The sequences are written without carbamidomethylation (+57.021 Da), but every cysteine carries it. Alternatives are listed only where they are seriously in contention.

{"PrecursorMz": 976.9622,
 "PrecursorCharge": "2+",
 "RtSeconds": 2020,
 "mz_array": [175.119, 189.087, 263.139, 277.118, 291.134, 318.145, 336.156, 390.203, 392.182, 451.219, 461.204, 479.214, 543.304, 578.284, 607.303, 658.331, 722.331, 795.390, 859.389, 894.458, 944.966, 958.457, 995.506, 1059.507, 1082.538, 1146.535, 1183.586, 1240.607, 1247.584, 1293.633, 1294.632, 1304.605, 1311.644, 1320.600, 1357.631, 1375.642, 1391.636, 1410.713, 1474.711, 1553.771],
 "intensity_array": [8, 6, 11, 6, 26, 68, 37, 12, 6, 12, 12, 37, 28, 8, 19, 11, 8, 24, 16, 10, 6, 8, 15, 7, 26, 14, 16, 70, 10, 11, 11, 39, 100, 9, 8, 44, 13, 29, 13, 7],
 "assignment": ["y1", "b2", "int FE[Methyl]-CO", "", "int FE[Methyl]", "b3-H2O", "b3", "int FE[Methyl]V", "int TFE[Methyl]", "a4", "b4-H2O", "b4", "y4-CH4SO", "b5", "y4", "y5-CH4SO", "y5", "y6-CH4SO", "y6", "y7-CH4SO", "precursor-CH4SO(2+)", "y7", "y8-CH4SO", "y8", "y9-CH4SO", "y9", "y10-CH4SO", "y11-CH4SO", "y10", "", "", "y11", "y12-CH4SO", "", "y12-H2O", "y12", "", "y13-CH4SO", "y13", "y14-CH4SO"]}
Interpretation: STFE[Methyl]VAGTSTVHDWVM[Oxidation]R (confidence 65%); STFE[Methyl]VAGTSTVHDW[Oxidation]VMR (confidence 25%)
Protein's organism: Flavobacterium johnsoniae

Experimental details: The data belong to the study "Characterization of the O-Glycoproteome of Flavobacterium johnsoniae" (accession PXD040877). The analysed material came from Flavobacterium johnsoniae UW101. Recorded for this sample: strain: UW101; extract: SDS-PAGE gel bands, trypsin digest. The enzyme used for digestion was trypsin. Measured on Orbitrap Fusion Lumos.